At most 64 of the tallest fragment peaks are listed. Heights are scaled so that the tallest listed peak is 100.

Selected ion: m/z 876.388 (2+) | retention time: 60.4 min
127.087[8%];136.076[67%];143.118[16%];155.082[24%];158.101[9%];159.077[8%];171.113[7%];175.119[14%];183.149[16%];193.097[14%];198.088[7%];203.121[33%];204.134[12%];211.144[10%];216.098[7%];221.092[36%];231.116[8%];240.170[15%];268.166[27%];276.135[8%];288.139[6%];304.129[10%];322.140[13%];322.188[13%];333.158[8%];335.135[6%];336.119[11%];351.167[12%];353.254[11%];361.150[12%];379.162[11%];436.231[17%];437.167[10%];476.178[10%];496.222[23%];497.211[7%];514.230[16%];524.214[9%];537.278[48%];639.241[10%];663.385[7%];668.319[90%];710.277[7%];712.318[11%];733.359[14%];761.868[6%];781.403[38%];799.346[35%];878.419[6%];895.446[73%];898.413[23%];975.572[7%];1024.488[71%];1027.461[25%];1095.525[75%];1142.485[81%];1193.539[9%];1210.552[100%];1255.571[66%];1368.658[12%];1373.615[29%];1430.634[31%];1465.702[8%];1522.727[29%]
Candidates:
1) YGTGYDAENIMTNFR	99%
Modifications: none | Elemental formula: C76H110N20O26S | Backbone bonds with an ion: 13 of 14
Labelled peaks:
136.076	Imm-Y
159.077	int. GT
175.119	y1
193.097	a2
198.088	int. TN-H2O
216.098	int. TN
221.092	b2
304.129	b3-H2O
322.140	b3
322.188	y2
336.119	int. GYD
351.167	a4
361.150	b4-H2O
379.162	b4
436.231	y3
437.167	int. TGYD
524.214	b5-H2O
537.278	y4
639.241	b6-H2O
668.319	y5
710.277	b7-H2O
781.403	y6
878.419	y7-NH3
895.446	y7
1024.488	y8
1095.525	y9
1210.552	y10
1373.615	y11
1430.634	y12
Another precursor seems to contribute: MVGPIIDEVSSEYEGK [z=2] - y2 204.134, b2 231.116, b3 288.139, y6 712.318, y7 799.346, y8 898.413, y9 1027.461, y10 1142.485, y11 1255.571, y12 1368.658, y13 1465.702, y14 1522.727

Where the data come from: This one is from Maribacter sp. MAR_2009_72. Sample details: strain: MAR_2009_72 (DSM 29384); material: cells; medium: HaHa_100V with 0.3 g/L casamino acids; treatment: galactose; dose: 2 g/L; time: harvest at OD600 0.25. The digestion used trypsin. Instrument and fragmentation method: Q Exactive HF, HCD.